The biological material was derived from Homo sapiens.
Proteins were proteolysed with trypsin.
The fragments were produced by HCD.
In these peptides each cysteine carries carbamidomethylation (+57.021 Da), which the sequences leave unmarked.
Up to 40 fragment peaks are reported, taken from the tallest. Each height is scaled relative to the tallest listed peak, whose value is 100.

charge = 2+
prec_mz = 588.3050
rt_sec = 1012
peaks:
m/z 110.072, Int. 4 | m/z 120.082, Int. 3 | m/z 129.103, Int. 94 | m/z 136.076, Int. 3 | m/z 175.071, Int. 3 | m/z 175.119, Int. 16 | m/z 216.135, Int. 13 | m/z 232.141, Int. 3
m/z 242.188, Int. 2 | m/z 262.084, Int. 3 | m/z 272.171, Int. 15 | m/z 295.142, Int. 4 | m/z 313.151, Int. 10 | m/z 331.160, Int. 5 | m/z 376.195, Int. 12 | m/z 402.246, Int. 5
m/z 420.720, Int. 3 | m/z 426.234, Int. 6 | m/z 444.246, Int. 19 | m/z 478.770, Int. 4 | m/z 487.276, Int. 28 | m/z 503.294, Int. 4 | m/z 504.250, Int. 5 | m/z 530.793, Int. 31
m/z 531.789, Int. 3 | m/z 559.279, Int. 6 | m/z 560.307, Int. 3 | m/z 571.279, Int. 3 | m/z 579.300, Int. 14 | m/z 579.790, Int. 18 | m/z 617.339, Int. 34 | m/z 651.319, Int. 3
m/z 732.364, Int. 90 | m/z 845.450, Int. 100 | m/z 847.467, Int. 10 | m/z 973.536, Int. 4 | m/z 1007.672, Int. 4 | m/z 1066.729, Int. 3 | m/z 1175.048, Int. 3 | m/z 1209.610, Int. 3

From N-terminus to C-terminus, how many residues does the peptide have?
Number of residues: 10.

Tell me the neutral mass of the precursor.
In daltons, 1174.595, from (m/z − 1.00728) × 2.

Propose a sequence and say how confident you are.
DSKLN(deam)NTNIR
Reliability: secure, 99%

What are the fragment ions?
175.071 -> a2; 175.119 -> y1; 216.135 -> int(SK); 242.188 -> int(KL); 313.151 -> b3-H2O; 331.160 -> b3; 402.246 -> y3; 426.234 -> b4-H2O; 444.246 -> b4; 487.276 -> y8^2+; 503.294 -> y4; 530.793 -> y9^2+; 559.279 -> b5; 579.300 -> p-H2O^2+; 579.790 -> p-NH3^2+; 617.339 -> y5; 732.364 -> y6; 845.450 -> y7; 973.536 -> y8

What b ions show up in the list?
b3, b4 and b5.